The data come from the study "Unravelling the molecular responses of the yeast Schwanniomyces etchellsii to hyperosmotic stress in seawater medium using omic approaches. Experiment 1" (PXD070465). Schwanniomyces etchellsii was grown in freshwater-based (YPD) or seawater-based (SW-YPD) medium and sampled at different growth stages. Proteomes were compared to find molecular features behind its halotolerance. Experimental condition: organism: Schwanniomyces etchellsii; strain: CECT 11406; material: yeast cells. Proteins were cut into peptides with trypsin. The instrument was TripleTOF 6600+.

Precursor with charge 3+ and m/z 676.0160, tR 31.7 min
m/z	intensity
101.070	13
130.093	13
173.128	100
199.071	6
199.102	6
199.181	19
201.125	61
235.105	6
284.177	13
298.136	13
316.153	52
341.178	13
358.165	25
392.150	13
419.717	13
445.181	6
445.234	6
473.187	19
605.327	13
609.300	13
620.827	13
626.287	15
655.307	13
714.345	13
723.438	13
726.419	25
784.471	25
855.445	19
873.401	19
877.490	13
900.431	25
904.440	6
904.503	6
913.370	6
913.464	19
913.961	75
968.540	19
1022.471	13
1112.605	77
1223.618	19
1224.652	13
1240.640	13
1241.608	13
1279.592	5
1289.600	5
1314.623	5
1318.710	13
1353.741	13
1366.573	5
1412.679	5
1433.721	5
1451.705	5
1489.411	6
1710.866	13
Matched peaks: 284.18 y(2) +HK; 726.42 y(6); 855.45 y(7) +E; 968.54 y(8) +I; 1112.61 y(10) +GS; 1240.64 y(11) +Q; 620.83 y(11)^2+; 1353.74 y(12) +L; 1710.87 y(15) +LDE; 913.46 y(16)^2+ +D; 201.13 b(2) +SL; 316.15 b(3) +D; 419.72 y(7)-NH3^2+; 1223.62 y(11)-NH3; 904.44 y(16)-H2O^2+; 298.14 b(3)-H2O; 173.13 a(2); 358.17 LDE internal; 473.19 DLDE internal; 101.07 Imm-Q
Peptide call: SLDLDELQGSIEEVTIHK, probability 0.99
Theoretical neutral mass: 2025.0266 Da | Mass error: -0.2 ppm | Bonds covered: 9 of 17 | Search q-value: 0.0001 | Measured neutral mass: 2025.026 Da | Residues whose order the peaks leave open: S1-L2, L4-E6, G9-S10, E13-I16, H17-K18